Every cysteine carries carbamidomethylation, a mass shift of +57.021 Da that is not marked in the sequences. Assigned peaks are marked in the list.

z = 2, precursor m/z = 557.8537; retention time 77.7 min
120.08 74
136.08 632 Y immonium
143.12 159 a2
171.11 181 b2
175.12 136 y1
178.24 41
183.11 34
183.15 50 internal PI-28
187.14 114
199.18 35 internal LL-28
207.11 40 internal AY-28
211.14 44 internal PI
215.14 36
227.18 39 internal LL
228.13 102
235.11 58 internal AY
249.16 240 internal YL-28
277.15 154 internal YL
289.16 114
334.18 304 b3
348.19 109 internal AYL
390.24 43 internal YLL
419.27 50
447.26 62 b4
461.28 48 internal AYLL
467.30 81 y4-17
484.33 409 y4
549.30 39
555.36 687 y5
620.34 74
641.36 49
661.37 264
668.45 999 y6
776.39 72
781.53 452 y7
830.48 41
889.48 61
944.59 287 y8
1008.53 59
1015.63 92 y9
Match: VAYLLAPIVR
How sure: secure
Molecular formula: C54H91N13O12; Calculated mass: 1113.6910 Da; Precursor error: +1.6 ppm; Explained intensity: 81%; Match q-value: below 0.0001; Observed mass: 1113.693 Da

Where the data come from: Source species: Moorella thermoacetica ATCC 39073. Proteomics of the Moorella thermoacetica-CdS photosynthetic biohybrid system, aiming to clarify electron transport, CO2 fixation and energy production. Sample details: strain: ATCC 39073. For digestion, trypsin was used. Tandem mass spectra were obtained on Orbitrap Fusion Lumos by means of HCD fragmentation.